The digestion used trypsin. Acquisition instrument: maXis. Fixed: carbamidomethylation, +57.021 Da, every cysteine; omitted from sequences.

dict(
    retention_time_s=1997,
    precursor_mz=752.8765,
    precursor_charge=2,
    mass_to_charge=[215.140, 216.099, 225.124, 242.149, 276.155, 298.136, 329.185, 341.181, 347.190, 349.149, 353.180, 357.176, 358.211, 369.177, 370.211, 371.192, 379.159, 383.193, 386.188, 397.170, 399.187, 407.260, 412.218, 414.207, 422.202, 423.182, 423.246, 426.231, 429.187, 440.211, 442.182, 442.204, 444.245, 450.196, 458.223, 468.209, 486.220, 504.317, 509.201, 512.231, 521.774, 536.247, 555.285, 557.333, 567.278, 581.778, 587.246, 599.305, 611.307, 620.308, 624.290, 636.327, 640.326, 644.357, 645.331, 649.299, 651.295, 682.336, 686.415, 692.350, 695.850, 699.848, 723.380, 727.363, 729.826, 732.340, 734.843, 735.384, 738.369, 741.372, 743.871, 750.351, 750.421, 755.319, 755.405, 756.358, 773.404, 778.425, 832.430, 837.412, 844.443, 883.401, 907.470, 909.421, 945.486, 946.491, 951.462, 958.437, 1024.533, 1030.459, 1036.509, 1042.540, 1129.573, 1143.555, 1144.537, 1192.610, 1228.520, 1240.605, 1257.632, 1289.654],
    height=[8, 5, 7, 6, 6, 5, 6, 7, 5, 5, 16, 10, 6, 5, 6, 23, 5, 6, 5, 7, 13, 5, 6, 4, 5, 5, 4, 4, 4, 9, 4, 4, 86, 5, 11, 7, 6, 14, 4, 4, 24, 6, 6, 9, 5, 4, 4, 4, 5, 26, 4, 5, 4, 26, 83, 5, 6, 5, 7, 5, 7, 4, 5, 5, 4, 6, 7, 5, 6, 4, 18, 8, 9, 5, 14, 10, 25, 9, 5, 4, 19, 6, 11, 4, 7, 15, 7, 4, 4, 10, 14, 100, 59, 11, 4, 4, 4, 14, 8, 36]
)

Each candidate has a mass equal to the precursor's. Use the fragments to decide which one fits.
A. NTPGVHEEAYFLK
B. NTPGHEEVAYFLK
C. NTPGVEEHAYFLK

C, peptide NTPGVEEHAYFLK.

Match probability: 99%
Peak annotations: 216.10 (b2), 407.26 (y3), 468.21 (b9++), 636.33 (y11-H2O++), 645.33 (y11++), 695.85 (y12++), 743.87 (p-H2O++), 778.43 (y6), 907.47 (y7), 1036.51 (y8), 1192.61 (y10), 1228.52 (b11-NH3), 1289.65 (y11)